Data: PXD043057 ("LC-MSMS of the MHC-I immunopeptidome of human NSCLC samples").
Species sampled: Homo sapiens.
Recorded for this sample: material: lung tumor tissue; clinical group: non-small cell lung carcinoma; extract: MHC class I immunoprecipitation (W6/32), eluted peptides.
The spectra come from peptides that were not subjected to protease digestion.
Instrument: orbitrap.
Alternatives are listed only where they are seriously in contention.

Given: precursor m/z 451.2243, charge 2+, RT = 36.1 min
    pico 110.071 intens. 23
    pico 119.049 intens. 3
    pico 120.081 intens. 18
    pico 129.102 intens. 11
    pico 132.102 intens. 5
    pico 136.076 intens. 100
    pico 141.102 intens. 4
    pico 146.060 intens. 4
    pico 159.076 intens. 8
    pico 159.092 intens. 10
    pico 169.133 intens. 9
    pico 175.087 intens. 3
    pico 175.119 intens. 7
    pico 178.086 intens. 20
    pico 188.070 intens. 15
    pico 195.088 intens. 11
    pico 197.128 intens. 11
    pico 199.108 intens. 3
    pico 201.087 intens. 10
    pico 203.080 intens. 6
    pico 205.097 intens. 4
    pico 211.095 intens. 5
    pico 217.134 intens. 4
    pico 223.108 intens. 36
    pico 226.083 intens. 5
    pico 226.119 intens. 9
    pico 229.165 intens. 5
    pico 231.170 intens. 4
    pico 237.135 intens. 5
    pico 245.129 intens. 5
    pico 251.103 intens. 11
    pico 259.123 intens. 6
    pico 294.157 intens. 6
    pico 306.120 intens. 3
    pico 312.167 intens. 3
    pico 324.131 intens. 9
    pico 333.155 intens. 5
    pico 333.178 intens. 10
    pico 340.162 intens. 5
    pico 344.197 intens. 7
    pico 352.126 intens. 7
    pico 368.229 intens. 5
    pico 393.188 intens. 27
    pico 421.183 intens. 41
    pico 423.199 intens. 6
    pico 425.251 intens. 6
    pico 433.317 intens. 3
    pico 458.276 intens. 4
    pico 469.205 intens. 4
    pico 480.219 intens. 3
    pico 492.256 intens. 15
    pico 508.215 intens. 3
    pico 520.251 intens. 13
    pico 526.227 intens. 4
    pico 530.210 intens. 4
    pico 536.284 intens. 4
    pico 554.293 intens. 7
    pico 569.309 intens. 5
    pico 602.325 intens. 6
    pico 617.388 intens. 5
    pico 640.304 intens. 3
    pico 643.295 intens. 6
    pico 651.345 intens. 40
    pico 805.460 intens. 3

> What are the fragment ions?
{"132.102": "y1 +L", "231.170": "y2 +V", "368.229": "y3 +H", "425.251": "y4 +G", "554.293": "y5 +E", "651.345": "y6 +P", "251.103": "b2 +YS", "536.284": "y5-H2O", "223.108": "a2", "294.157": "internal-GHV", "306.120": "internal-EGH-H2O", "324.131": "internal-EGH", "421.183": "internal-PEGH", "423.199": "internal-EGHV", "520.251": "internal-PEGHV", "110.071": "immonium H", "136.076": "immonium Y"}

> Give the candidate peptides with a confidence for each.
YSPEGHVL - secure

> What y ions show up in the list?
y1, y2, y3, y4, y5 and y6.